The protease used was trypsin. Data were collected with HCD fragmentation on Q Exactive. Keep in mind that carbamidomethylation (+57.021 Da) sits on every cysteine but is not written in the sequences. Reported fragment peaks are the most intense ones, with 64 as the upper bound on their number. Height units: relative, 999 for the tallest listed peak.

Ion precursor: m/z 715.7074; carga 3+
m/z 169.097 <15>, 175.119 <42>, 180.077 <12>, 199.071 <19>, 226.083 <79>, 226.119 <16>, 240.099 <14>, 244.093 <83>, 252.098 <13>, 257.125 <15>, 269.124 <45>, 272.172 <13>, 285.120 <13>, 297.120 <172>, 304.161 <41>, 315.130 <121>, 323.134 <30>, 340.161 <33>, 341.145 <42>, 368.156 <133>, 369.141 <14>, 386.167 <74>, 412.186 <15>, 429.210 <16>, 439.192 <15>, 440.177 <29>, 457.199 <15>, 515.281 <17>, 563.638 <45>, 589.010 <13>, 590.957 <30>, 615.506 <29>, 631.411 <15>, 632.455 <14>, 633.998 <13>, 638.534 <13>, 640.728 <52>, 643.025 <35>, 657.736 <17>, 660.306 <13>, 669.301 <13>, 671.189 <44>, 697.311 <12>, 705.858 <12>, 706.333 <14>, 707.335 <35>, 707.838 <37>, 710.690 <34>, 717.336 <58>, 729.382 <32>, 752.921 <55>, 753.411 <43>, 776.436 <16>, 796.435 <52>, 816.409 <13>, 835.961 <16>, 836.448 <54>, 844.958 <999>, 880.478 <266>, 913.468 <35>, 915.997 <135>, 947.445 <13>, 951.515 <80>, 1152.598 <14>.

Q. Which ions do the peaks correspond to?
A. 844.958 -> y16++; 880.478 -> y17++; 297.120 -> b3-H2O+; 915.997 -> y18++; 368.156 -> b4-H2O+; 315.130 -> b3+; 244.093 -> b2+; 951.515 -> y19++; 226.083 -> b2-H2O+; 386.167 -> b4+; 752.921 -> y14++; 836.448 -> y16-NH3++; 796.435 -> y15++; 175.119 -> y1+; 304.161 -> y2+; 913.468 -> y8+; 729.382 -> y6+; 440.177 -> b5-NH3+; 835.961 -> y16-H2O++; 429.210 -> a5+; 169.097 -> AP internal; 257.125 -> NAA internal; 457.199 -> b5+; 439.192 -> b5-H2O+; 369.141 -> b4-NH3+; 1152.598 -> y11+

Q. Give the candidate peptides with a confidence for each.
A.
- ENAAAPSPVRAPAPSPAKEER: 0.99

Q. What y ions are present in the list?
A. y1, y2, y6, y8, y11, y14, y15, y16, y17, y18 and y19.